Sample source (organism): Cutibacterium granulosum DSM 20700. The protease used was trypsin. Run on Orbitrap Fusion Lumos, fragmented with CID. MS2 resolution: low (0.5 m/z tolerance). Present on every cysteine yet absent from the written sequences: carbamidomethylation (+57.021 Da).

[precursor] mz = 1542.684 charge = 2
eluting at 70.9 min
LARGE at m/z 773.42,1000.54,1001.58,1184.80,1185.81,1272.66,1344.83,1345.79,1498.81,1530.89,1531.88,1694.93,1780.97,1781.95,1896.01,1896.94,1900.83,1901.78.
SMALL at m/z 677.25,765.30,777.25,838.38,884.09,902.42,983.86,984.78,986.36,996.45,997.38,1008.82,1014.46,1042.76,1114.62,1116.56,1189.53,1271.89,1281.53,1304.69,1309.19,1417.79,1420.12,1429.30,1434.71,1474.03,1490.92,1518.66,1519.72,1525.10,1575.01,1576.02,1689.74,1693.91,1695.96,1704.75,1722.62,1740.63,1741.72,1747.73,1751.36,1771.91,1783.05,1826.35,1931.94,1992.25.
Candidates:
#1 TSGQASYSMEFDSYGECPTNVAEEIIAK, probability 90%
Mods: only the fixed ones | Chemical formula: C131H198N32O50S2 | Theoretical neutral mass: 3083.3376 Da | Protein match: Elongation factor G (fusA, A0A9X5LUN3) | Organism: Cutibacterium granulosum | Order not fixed by the main ion series: T1-F11, G15-E16, P18-V21, A22-K28
Marked peaks:
  773.42 y7
  1184.80 y11
  1344.83 y12
  1530.89 y14
  1693.91 y15
  1780.97 y16
  1896.01 y17
  1189.53 b11
  1304.69 b12
  1900.83 b17
  1014.46 a10
  1185.81 y11 13C
  1345.79 y12 13C
  1531.88 y14 13C
  1781.95 y16 13C
  1896.94 y17 13C
  1901.78 b17 13C